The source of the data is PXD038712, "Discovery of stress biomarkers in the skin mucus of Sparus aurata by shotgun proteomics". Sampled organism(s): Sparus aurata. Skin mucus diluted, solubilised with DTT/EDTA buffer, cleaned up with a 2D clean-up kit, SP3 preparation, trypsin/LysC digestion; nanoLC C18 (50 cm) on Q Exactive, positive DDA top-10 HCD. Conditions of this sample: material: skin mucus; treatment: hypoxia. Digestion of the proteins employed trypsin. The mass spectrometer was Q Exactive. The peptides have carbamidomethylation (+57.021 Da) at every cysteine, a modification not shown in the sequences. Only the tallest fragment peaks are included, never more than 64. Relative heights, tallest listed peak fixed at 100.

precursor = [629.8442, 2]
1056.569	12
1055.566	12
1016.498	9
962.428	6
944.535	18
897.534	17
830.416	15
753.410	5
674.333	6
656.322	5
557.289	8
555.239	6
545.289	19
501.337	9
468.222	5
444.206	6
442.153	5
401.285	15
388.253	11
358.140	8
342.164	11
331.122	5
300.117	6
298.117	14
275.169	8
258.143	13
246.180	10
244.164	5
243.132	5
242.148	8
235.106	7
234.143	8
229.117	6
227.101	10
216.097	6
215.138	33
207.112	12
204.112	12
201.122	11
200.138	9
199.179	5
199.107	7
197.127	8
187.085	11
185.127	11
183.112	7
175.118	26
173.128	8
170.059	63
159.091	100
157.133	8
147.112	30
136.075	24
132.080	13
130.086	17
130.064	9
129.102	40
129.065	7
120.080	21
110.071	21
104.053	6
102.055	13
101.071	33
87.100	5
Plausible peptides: {"WQDSQLLLQK": "99%"}
Elemental formula: C57H91N15O17
Share of listed intensity explained: 37%
Cleavages seen: 5 of 9
Organism: Sparus aurata
Observed mass: 1257.674 Da
Order taken from the database: W1-Q2, D3-L6
Ions assigned:
147.11  y1+ +K
275.17  y2+ +Q
388.25  y3+ +L
501.34  y4+ +L
944.54  y8+
129.10  y1-H2O+
130.09  y1-NH3+
258.14  y2-NH3+
1055.57  y9-NH3+
298.12  b2-NH3+
331.12  internal QDS
444.21  internal DSQL
101.07  Imm-Q
159.09  Imm-W
1056.57  y9-NH3+ iso1